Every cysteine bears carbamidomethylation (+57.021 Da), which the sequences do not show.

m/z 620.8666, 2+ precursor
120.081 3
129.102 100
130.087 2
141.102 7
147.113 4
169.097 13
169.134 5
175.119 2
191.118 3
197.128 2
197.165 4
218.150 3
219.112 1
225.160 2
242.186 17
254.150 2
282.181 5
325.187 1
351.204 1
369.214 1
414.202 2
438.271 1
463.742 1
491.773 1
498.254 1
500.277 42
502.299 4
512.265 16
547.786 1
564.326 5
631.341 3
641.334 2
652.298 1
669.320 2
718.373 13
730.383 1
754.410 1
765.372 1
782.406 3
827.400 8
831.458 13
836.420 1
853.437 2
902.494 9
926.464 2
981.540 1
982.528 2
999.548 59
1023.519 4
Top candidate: LKPALSEGNLAK
Confidence: confident, 99%
Modifications: none | Molecular formula: C55H97N15O17 | Theoretical neutral mass: 1239.7187 Da | Bond coverage: 9 of 11 | Measured neutral mass: 1239.719 Da | Residues the ladder does not order: G8-L10
Interpreted peaks:
120.081 3 none
129.102 100 y1-H2O
130.087 2 y1-NH3
141.102 7 PA-CO internal
147.113 4 y1
169.097 13 PA internal
169.134 5 none
175.119 2 none
191.118 3 none
197.128 2 none
197.165 4 none
218.150 3 y2
219.112 1 none
225.160 2 b2-NH3
242.186 17 b2
254.150 2 none
282.181 5 PAL internal
325.187 1 none
351.204 1 none
369.214 1 PALS internal
414.202 2 none
438.271 1 none
463.742 1 none
491.773 1 none
498.254 1 PALSE internal
500.277 42 y10^2+
502.299 4 y5
512.265 16 none
547.786 1 none
564.326 5 y11^2+
631.341 3 y6
641.334 2 none
652.298 1 none
669.320 2 none
718.373 13 y7
730.383 1 none
754.410 1 none
765.372 1 none
782.406 3 none
827.400 8 none
831.458 13 y8
836.420 1 none
853.437 2 none
902.494 9 y9
926.464 2 none
981.540 1 y10-H2O
982.528 2 y10-NH3
999.548 59 y10
1023.519 4 none

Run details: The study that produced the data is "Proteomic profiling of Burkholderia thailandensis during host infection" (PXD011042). Species in the dataset: Homo sapiens and Burkholderia thailandensis. The study applies BONCAT labelling (azidonorleucine incorporated through an engineered methionyl-tRNA synthetase, then biotin click chemistry and streptavidin enrichment) to Burkholderia thailandensis. It profiles the bacterial proteome during infection of A549 human lung epithelial cells and compares it with bacterial monoculture in LB. Input lysates and enriched eluates were analysed, with three biological replicates per condition for the quantitative comparison. The sample: extract: total lysate (input); fraction: gel band 9. Protease for the digest: trypsin. The measurements were made on Q Exactive.